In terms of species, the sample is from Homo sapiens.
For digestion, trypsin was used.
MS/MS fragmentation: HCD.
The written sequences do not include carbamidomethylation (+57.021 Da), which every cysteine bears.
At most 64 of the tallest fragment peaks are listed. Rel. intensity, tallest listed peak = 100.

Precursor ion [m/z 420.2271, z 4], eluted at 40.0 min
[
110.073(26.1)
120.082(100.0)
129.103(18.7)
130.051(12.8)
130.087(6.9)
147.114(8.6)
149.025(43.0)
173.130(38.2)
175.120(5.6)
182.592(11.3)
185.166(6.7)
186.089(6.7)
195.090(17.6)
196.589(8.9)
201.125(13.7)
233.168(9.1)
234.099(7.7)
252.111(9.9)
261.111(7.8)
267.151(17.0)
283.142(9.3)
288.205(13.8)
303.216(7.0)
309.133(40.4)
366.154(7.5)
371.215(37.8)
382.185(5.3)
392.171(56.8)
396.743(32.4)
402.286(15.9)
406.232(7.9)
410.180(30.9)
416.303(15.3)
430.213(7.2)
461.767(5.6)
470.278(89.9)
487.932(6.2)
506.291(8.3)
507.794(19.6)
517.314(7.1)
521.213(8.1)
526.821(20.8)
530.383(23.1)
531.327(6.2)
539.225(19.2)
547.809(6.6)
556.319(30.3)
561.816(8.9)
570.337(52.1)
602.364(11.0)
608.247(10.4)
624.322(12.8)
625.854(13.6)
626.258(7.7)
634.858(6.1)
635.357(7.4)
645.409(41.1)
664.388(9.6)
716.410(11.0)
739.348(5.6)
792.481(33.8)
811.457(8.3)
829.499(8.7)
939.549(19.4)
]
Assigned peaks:
147.114: y1 +K
303.216: y2 +R
402.286: y3 +V
530.383: y4 +K
645.409: y5 +D
792.481: y6 +F
396.743: y6 2+
939.549: y7 +F
470.278: y7 2+
526.821: y8 2+ +L
570.337: y9 2+ +S
634.858: y10 2+ +E
195.090: b2 +HG
252.111: b3 +G
309.133: b4 +G
410.180: b5 +T
539.225: b6 +E
626.258: b7 +S
739.348: b8 +L
129.103: y1-H2O
130.087: y1-NH3
461.767: y7-NH3 2+
625.854: y10-H2O 2+
234.099: b3-H2O
392.171: b5-H2O
196.589: b5-H2O 2+
521.213: b6-H2O
261.111: b6-H2O 2+
608.247: b7-H2O
382.185: a5
173.130: int(SL-CO)
201.125: int(SL)
110.073: immonium H
120.082: immonium F
635.357: y10 2+ M+1
Peptide: HGGGTESLFFDKVRK
Reliability: secure
Not ruled out: none
Modifications: none | Precursor error: +9.4 ppm | Share of listed intensity explained: 69% | Bonds covered: 13 of 14 | From protein: Paired amphipathic helix protein Sin3a (SIN3A, Q96ST3) | Location: 458-472 | Neutral mass: 1676.879 Da | Residues whose order the peaks leave open: H1-G2